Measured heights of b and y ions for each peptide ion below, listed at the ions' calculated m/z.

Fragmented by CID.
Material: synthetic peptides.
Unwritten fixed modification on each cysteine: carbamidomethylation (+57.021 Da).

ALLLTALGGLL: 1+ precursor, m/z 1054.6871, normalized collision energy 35
-----
923.59 = 100 (b10)
810.51 = 65 (b9)
696.47 = 12 (b7)
583.38 = 8 (b6)
753.49 = 8 (b8)
983.65 = 5 (y10)
870.57 = 4 (y9)
644.40 = 3 (y7)
757.48 = 3 (y8)
543.35 = 2 (y6)
512.34 = 1 (b5)
-----

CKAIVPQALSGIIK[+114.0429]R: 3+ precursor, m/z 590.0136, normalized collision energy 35
-----
787.48 = 100 (y6)
700.45 = 84 (y5)
434.74 = 81 (b8²⁺)
572.32 = 68 (b5)
530.34 = 59 (y3)
491.28 = 38 (b9²⁺)
534.80 = 29 (b10²⁺)
797.43 = 29 (b7)
868.47 = 26 (b8)
643.42 = 25 (y4)
417.26 = 24 (y2)
598.86 = 24 (y10²⁺)
619.85 = 19 (b12²⁺)
563.31 = 18 (b11²⁺)
900.56 = 17 (y7)
450.78 = 15 (y7²⁺)
394.24 = 13 (y6²⁺)
740.45 = 12 (y13²⁺)
399.22 = 11 (b7²⁺)
971.60 = 11 (y8)
473.25 = 10 (b4)
486.30 = 9 (y8²⁺)
648.39 = 9 (y11²⁺)
676.39 = 6 (b13²⁺)
981.55 = 6 (b9)
704.94 = 5 (y12²⁺)
175.12 = 3 (y1)
289.13 = 3 (b2)
360.17 = 3 (b3)
550.33 = 3 (y9²⁺)
669.38 = 3 (b6)
237.13 = 2 (b4²⁺)
265.67 = 2 (y3²⁺)
322.22 = 2 (y4²⁺)
335.19 = 2 (b6²⁺)
350.73 = 2 (y5²⁺)
804.50 = 2 (y14²⁺)
1125.61 = 2 (b11)
1068.59 = 1 (b10)
1099.66 = 1 (y9)
-----